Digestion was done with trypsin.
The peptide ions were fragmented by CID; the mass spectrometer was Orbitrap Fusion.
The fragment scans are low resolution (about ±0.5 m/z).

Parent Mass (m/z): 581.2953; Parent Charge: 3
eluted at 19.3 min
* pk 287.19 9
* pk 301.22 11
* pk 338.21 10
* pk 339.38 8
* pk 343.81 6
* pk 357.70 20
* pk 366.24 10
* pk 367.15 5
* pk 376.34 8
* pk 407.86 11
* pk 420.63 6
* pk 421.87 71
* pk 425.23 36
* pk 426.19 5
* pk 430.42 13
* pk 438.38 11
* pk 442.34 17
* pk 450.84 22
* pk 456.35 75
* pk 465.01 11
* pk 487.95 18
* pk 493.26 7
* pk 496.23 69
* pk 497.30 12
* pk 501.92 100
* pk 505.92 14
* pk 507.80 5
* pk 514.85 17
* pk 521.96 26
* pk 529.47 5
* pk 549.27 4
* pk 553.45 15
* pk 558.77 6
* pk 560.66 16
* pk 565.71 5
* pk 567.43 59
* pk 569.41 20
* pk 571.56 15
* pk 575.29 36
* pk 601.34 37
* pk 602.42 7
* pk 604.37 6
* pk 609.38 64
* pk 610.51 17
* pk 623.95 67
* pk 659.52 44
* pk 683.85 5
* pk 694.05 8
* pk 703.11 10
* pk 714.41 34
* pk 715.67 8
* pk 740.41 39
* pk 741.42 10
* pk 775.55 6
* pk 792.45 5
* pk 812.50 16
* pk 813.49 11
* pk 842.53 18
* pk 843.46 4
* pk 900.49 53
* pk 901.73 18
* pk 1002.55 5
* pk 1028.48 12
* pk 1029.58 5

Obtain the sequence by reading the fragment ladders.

Converting the precursor at m/z 581.2953 (3+) to neutral mass gives 1740.864 Da.

y series from the C-terminal end, starting value H2O + H+ (19.018):
y2 338.21: +319.19 = tentatively R + Y, order unknown
y3 425.23: +87.02 = S
y4 496.23: +71.00 = A
y5 609.38: +113.15 = L/I
y6 740.41: +131.03 = M
y7 900.49: +160.08 = C(+57.02)
y8 1028.48: +127.99 = Q
From: last y ion; to: whole peptide (MH+); difference: 713.39 = a gap of unknown composition

b ladder as read from the N-terminus, with a proton (1.007) as the base:
b2 438.38: +437.37 = tentatively A + H, after taking off the terminal +229.16, order unknown
b3 601.34: +162.96 = Y
b4 714.41: +113.07 = L/I
b5 842.53: +128.12 = Q
b6 1002.55: +160.02 = C(+57.02)

These singly charged ions give only part of the sequence: {437.37}YLQC[Carbamidomethyl]MLAS{319.19}. Read L as L or I.

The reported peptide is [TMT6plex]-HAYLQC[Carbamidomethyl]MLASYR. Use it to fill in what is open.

- [TMT6plex]-HA: calculated 437.259, observed 437.37
- YR: calculated 319.164, observed 319.19
The whole peptide comes to 1740.864 Da, against 1740.864 measured.

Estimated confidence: 0.99
Matched peaks:
- 301.22: b(3)++
- 338.21: y(2)
- 357.70: b(4)++
- 421.87: b(5)++
- 425.23: y(3)
- 426.19: y(3) M+1
- 438.38: b(2)
- 450.84: y(7)++
- 496.23: y(4)
- 497.30: y(4) M+1
- 501.92: b(6)++
- 505.92: y(8)-H2O++
- 514.85: y(8)++
- 567.43: b(7)++
- 571.56: y(9)++
- 575.29: precursor-H2O+++
- 601.34: b(3)
- 602.42: b(3) M+1
- 609.38: y(5)
- 610.51: y(5) M+1
- 623.95: b(8)++
- 659.52: b(9)++
- 694.05: b(10)-H2O++
- 703.11: b(10)++
- 714.41: b(4)
- 740.41: y(6)
- 741.42: y(6) M+1
- 775.55: b(11)-H2O++
- 842.53: b(5)
- 843.46: b(5) M+1
- 900.49: y(7)
- 1002.55: b(6)
- 1028.48: y(8)
- 1029.58: y(8) M+1